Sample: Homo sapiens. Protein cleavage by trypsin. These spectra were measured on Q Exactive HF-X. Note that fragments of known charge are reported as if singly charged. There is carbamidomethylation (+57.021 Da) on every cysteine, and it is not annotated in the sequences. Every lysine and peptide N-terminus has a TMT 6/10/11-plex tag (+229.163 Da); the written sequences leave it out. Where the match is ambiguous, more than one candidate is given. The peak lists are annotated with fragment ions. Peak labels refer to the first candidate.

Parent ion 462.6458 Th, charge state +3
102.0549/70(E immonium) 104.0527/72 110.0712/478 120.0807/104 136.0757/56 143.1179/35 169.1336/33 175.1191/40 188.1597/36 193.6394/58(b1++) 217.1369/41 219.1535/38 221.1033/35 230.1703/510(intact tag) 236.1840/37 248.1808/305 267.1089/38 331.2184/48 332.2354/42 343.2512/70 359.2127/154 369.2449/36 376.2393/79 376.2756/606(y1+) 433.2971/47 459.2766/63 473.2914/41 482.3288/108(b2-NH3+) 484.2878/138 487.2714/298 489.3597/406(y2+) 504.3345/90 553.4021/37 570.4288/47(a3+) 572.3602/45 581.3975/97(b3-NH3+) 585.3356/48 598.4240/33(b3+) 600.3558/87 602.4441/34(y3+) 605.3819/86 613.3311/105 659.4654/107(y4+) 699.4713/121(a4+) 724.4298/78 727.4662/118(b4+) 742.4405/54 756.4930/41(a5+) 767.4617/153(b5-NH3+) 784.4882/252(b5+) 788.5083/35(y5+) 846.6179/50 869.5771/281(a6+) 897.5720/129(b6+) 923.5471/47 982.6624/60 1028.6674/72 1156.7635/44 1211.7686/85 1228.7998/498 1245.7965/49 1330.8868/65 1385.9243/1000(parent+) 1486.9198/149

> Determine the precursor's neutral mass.
By the relation M = (m/z − 1.00728) × 3, M is 1384.916 Da.

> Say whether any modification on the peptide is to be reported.
No, none.

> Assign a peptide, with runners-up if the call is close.
RIVEGILK [firm]

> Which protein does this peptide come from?
Elongin-B (ELOB, Q15370), residues 29 to 36.